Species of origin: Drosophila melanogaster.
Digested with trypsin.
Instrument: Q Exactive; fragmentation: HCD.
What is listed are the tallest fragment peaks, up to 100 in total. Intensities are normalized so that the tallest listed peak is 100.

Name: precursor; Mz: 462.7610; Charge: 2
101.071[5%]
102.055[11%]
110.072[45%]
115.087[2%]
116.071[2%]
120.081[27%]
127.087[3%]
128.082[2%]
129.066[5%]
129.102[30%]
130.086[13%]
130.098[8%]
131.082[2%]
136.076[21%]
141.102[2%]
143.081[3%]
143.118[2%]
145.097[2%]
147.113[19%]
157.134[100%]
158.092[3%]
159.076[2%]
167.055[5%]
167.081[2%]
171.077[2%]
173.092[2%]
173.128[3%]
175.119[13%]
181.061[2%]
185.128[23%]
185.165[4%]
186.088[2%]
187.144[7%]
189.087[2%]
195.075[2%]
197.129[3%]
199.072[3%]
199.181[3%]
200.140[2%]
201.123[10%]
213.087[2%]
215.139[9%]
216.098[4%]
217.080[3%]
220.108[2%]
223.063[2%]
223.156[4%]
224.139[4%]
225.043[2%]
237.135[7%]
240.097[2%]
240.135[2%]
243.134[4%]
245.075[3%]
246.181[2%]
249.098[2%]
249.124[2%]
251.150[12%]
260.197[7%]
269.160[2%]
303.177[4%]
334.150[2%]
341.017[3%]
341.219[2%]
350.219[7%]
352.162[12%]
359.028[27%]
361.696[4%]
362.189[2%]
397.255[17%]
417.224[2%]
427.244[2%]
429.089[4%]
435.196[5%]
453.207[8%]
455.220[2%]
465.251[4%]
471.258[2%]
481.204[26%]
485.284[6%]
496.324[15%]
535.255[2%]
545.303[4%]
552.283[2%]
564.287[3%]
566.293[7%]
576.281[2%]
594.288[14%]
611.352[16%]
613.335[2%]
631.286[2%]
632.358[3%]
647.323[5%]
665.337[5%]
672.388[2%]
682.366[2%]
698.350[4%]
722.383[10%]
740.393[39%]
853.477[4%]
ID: ALEDVHLK (very high)
PTMs: none
Formula: C41H69N11O13
Calculated monoisotopic mass: 923.5076 Da
Precursor mass error: -0.2 ppm
Share of listed intensity explained: 58%
Bonds covered: 7 of 7
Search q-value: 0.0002
Precursor neutral mass: 923.507 Da
Order not fixed by the main ion series: none
Ion assignments:
* 102.055 = Imm-E
* 110.072 = Imm-H
* 129.102 = y1-H2O
* 130.086 = y1-NH3
* 147.113 = y1
* 157.134 = a2
* 185.128 = b2
* 215.139 = int(LE-CO)
* 217.080 = int(ED-CO)
* 223.156 = int(HL-CO)
* 237.135 = int(VH)
* 243.134 = int(LE)
* 245.075 = int(ED)
* 251.150 = int(HL)
* 260.197 = y2
* 350.219 = int(VHL)
* 352.162 = int(DVH)
* 361.696 = y6-H2O^2
* 362.189 = y6-NH3^2
* 397.255 = y3
* 427.244 = y7^2
* 481.204 = int(EDVH)
* 496.324 = y4
* 611.352 = y5
* 722.383 = y6-H2O
* 740.393 = y6
* 853.477 = y7